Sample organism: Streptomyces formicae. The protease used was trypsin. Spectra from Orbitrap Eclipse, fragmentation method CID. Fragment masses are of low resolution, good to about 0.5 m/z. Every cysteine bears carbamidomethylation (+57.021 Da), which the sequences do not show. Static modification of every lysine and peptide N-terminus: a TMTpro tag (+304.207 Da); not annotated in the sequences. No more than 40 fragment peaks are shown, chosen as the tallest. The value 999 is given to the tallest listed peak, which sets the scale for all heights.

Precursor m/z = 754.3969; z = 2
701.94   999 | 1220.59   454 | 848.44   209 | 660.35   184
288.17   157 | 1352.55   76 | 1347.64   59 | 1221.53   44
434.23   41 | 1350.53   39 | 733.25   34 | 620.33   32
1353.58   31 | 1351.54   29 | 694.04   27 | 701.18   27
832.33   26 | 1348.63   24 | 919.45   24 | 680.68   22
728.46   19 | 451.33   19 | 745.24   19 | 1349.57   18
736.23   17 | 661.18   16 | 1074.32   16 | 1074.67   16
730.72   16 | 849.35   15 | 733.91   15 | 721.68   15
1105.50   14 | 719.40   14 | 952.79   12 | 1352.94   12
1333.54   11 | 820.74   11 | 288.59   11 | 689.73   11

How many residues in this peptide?
9 residues.

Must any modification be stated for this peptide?
No, there is none to report.

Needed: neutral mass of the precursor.
It comes to 1506.779 Da, via (m/z − 1.00728) × 2.

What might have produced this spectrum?
EWLDAWDIR (prob. 0.99)

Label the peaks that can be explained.
b7 at 1220.59 | b4 at 848.44 | y5 at 660.35 | y2 at 288.17 | b7 iso1 at 1221.53 | b1 at 434.23 | b2 at 620.33 | b5 at 919.45 | y5 iso1 at 661.18 | b4 iso1 at 849.35 | b6 at 1105.50